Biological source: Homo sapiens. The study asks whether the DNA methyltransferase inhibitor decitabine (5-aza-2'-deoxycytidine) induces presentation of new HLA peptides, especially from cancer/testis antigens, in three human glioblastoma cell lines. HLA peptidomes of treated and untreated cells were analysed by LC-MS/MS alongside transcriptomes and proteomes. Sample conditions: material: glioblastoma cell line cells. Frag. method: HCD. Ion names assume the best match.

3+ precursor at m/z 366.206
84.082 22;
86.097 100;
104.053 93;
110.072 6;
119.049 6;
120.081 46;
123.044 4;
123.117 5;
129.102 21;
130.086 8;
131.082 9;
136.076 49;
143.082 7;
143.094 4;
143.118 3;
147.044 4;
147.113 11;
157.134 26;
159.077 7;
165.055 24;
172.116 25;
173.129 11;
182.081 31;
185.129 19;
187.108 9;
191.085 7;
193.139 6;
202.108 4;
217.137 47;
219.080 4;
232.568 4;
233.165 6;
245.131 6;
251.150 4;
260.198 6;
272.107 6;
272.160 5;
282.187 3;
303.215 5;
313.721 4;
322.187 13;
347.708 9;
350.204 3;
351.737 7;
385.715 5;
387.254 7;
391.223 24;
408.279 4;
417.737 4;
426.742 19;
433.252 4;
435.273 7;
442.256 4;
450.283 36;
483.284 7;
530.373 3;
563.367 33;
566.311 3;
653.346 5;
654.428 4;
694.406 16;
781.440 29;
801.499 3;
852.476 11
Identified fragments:
- K-NH3 immonium, 84.082
- L/I immonium, 86.097
- M immonium, 104.053
- F immonium, 120.081
- y1-H2O, 129.102
- y1-NH3, 130.086
- internal AS-CO, 131.082
- y1, 147.113
- internal LA-CO, 157.134
- internal AS, 159.077
- internal LA, 185.129
- internal SM-CO, 191.085
- a2, 217.137
- internal SM, 219.080
- b2, 245.131
- internal LAS, 272.160
- y4++, 282.187
- y2, 303.215
- y5++, 347.708
- y6++, 391.223
- y7-H2O++, 417.737
- y7++, 426.742
- y3-NH3, 433.252
- y3, 450.283
- y8++, 483.284
- y4, 563.367
- y5, 694.406
- y6, 781.440
- y7, 852.476
Potential peptides: {"MLASMIFRK": "99%"}
Bond coverage: 8 of 8
Neutral mass: 1095.596 Da
Order not shown by the fragments: none